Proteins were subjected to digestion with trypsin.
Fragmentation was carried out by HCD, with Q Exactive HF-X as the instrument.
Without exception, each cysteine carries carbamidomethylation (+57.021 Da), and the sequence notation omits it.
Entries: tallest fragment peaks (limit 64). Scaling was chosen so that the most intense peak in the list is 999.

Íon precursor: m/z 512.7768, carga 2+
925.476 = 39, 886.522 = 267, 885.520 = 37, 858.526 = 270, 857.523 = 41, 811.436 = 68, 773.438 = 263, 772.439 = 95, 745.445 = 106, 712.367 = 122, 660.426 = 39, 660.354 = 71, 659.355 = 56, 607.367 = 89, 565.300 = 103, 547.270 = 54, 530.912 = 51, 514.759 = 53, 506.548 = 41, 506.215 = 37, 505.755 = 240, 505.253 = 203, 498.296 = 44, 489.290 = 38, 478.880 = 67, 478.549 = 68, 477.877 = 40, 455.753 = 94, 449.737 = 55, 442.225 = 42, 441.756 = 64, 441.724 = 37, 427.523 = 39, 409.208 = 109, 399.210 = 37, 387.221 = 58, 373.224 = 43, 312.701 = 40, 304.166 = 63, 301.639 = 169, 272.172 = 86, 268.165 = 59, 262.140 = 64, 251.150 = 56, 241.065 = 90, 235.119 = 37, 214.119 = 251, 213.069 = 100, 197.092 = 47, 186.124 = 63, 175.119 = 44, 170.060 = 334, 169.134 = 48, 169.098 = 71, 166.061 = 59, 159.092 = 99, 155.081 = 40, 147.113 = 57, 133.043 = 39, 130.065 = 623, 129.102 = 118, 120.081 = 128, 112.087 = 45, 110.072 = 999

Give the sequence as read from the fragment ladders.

Since the precursor at m/z 512.7768 has charge 2+, its neutral mass is 1023.539 Da.

From the C-terminus, the y series, with water plus one proton (19.018) as its origin:
y1 147.113: +128.095 = K
y2 262.140: +115.027 = D
y3 409.208: +147.068 = F
y? 565.300: +156.092 = a gap that fits R, or G + V (order open)
y? 712.367: +147.067 = F
y? 811.436: +99.069 = V
y? 925.476: +114.040 = N
Final y -> MH+: 99.07 = V

Combined: VNVF<156.092>FDK. These steps give only the mass of each gap.

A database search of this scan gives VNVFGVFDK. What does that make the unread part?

GV weighs 156.090, for the gap of 156.092.
Its calculated mass is 1023.539 Da, and the precursor gives 1023.539.

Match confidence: secure, 99%
Labelled peaks: Imm-F at 120.081, y1-H2O at 129.102, y1 at 147.113, a2 at 186.124, b2-NH3 at 197.092, b2 at 214.119, y2 at 262.140, y3 at 409.208, y5 at 565.300, y6 at 712.367, y7 at 811.436, y8 at 925.476